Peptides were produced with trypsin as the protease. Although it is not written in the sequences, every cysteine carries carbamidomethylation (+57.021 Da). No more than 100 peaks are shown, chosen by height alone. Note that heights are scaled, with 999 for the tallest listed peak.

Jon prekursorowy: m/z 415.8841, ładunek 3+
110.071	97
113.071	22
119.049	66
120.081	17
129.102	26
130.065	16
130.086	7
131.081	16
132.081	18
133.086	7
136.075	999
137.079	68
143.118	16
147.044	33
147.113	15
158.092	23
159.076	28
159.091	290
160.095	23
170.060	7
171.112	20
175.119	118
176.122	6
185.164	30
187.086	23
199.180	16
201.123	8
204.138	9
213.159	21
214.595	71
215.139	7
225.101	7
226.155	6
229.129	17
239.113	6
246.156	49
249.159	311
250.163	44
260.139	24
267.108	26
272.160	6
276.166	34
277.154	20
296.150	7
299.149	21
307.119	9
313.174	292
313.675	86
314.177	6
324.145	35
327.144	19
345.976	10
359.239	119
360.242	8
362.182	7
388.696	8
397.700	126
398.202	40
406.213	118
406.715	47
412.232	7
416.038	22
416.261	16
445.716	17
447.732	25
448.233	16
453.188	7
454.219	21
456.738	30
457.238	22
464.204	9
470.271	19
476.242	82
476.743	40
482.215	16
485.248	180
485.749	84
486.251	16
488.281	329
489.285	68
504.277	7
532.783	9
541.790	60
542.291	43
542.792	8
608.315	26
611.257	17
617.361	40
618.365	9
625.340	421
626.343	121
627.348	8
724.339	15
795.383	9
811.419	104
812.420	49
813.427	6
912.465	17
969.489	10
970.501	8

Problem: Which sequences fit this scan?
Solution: YLGTWHEIAR
Reliability: high, 99%
Alternatives: none

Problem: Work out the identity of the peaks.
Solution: 110.071 Imm-H, 131.081 internal-GT-CO, 136.075 Imm-Y, 137.079 Imm-Y iso1, 143.118 internal-LG-CO, 158.092 y1-NH3, 159.076 internal-GT, 159.091 Imm-W, 160.095 Imm-W iso1, 171.112 internal-LG, 175.119 y1, 176.122 y1 iso1, 229.129 y2-NH3, 239.113 internal-HE-CO, 246.156 y2, 249.159 a2, 250.163 a2 iso1, 267.108 internal-HE, 272.160 internal-LGT, 277.154 b2, 296.150 internal-WH-CO, 313.174 y5(2+), 313.675 y5(2+) iso1, 314.177 y5(2+) iso2, 324.145 internal-WH, 359.239 y3, 360.242 y3 iso1, 397.700 y6-NH3(2+), 398.202 y6-NH3(2+) iso1, 406.213 y6(2+), 406.715 y6(2+) iso1, 447.732 y7-H2O(2+), 448.233 y7-H2O(2+) iso1, 453.188 internal-WHE, 456.738 y7(2+), 457.238 y7(2+) iso1, 470.271 y4-H2O, 476.242 y8-H2O(2+), 476.743 y8-H2O(2+) iso1, 482.215 internal-GTWH, 485.248 y8(2+), 485.749 y8(2+) iso1, 486.251 y8(2+) iso2, 488.281 y4, 489.285 y4 iso1, 532.783 y9-H2O(2+), 541.790 y9(2+), 542.291 y9(2+) iso1, 542.792 y9(2+) iso2, 608.315 y5-NH3, 625.340 y5, 626.343 y5 iso1, 627.348 y5 iso2, 811.419 y6, 812.420 y6 iso1, 813.427 y6 iso2, 912.465 y7, 969.489 y8

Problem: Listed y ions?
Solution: y1, y2, y3, y4, y5, y6, y7, y8 and y9.

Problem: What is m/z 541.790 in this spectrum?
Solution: The identity of the m/z 541.790 peak is y9(2+): the last 9 residues (LGTWHEIAR), charge 2+.

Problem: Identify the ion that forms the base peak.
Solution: m/z 136.075 is due to Imm-Y, that is, the immonium ion of tyrosine.